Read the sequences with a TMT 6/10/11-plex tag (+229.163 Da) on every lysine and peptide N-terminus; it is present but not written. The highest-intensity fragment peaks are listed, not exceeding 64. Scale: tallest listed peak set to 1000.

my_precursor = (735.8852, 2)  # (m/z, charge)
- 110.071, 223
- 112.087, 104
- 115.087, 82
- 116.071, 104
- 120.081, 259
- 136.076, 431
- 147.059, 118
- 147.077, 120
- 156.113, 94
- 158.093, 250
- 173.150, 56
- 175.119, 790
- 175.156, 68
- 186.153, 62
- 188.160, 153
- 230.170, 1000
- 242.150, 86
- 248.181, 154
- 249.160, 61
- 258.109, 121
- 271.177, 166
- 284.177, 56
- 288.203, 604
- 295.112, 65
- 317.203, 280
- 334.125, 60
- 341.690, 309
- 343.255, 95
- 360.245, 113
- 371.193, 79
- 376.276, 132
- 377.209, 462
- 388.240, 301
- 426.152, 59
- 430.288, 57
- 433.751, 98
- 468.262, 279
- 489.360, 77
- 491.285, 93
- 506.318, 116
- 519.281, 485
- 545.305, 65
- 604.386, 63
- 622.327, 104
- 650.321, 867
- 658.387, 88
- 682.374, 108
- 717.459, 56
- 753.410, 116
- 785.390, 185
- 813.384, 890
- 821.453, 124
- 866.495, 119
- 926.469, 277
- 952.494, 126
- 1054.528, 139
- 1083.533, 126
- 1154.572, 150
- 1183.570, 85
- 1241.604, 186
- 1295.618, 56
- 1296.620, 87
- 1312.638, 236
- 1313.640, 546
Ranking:
#1 SAMMYIQELR	0.99
Formula: C61[13C]4H108N15[15N]O18S2
Share of listed intensity explained: 63%
Backbone bonds with an ion: 9 of 9
Protein match: Protein diaphanous homolog 1 (DIAPH1, O60610)
Measured neutral mass: 1469.756 Da
Fragment matches: {"112.087": "Imm-R-NH3", "136.076": "Imm-Y", "158.093": "y1-NH3", "175.119": "y1", "230.170": "tag ion", "242.150": "internal IQ", "258.109": "internal QE", "271.177": "y2-NH3", "288.203": "y2", "295.112": "internal MY", "317.203": "b1", "334.125": "internal AMM", "360.245": "a2", "371.193": "internal IQE", "388.240": "b2", "426.152": "internal MMY", "491.285": "a3", "519.281": "b3", "545.305": "y4", "622.327": "a4", "650.321": "b4", "658.387": "y5", "785.390": "a5", "813.384": "b5", "821.453": "y6", "926.469": "b6", "952.494": "y7", "1054.528": "b7", "1083.533": "y8", "1154.572": "y9", "1183.570": "b8"}

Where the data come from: Sample from Homo sapiens. Experimental condition: strain: HUDEP2; material: cells; mixed conditions: wild type and HBB knockout. Peptides were produced with trypsin as the protease. Instrument: LTQ Orbitrap; fragmentation: HCD.